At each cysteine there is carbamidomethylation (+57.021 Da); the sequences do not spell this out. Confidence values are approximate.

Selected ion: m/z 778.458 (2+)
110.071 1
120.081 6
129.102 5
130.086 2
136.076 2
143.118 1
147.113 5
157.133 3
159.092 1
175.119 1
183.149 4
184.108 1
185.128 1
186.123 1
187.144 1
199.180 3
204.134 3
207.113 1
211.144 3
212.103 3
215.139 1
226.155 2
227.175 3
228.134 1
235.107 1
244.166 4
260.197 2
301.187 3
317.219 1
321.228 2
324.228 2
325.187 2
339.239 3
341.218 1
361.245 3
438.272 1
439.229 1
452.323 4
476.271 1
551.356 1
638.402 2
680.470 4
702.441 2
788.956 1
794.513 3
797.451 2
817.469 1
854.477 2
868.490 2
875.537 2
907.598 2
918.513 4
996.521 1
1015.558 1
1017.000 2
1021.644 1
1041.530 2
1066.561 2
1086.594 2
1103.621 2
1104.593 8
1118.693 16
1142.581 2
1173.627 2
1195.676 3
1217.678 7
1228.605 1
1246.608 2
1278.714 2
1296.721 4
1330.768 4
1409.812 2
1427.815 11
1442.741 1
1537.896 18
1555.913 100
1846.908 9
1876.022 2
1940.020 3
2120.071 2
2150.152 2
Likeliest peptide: KPILWTDLLDTIK, probability 99%
Chemical formula: C74H122N16O20
Theoretical neutral mass: 1554.9021 Da
Backbone bonds with an ion: 11 of 12
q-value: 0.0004
Observed mass: 1554.901 Da
Order not fixed by the main ion series: none
Identified fragments:
m/z 129.102: y1-H2O
m/z 130.086: y1-NH3
m/z 147.113: y1
m/z 159.092: W immonium
m/z 226.155: b2
m/z 260.197: y2
m/z 321.228: b3-H2O
m/z 324.228: internal PIL
m/z 339.239: b3
m/z 361.245: y3
m/z 452.323: b4
m/z 476.271: y4
m/z 638.402: b5
m/z 702.441: y6
m/z 817.469: y7
m/z 854.477: b7
m/z 918.513: y8
m/z 1104.593: y9
m/z 1195.676: b10
m/z 1217.678: y10
m/z 1278.714: b11-H2O
m/z 1296.721: b11
m/z 1330.768: y11
m/z 1409.812: b12
m/z 1427.815: y12
m/z 1555.913: p

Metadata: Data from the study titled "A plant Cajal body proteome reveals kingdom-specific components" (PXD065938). The sample was sourced from Nicotiana benthamiana. The sample: material: leaf nuclear fractions and isolated Cajal bodies; extract: fluorescence-activated sorted nuclei and particles, crosslink reversed; method: label-free, Orbitrap Exploris 480, top20 HCD; pooled peak list. The digestion used trypsin. These are deconvoluted peaks, so an ion of higher charge, the precursor included, can appear at its 1+ m/z.